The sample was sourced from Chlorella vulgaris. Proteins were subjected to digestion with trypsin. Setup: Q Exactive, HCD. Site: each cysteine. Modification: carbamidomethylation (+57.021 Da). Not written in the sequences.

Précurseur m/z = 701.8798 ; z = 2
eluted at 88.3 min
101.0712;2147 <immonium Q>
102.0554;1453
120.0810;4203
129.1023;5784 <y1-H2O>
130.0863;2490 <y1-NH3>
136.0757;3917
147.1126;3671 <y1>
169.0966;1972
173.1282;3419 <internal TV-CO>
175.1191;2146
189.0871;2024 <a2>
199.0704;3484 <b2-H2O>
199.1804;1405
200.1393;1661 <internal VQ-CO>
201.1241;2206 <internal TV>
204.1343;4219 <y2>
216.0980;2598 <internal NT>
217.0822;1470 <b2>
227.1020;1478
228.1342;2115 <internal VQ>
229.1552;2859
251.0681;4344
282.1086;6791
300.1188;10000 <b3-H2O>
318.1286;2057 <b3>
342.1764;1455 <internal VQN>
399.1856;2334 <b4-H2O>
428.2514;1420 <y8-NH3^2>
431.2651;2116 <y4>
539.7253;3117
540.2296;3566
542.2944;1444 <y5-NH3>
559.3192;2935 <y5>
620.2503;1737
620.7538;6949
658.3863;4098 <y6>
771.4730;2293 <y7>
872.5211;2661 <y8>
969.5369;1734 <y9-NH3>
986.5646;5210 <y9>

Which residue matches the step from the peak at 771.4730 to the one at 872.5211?
The step is 101.0481; threonine (T) has residue mass 101.0477 and matches it.

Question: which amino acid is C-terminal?
Lysine, symbol K.

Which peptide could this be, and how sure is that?
DTTVNTLVQNIGK [very strong]

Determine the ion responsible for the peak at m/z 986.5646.
Ion: y9. m/z: 986.5646. Corresponds to the last 9 residues (NTLVQNIGK), charge 1+.

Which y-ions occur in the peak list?
y1, y2, y4, y5, y6, y7, y8 and y9.

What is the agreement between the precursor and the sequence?
Referenced to the computed m/z of 701.8805, the error is -0.9 ppm.

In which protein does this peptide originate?
Uncharacterized protein (D9Q98_005498, A0A9D4TM56), residues 113 to 125.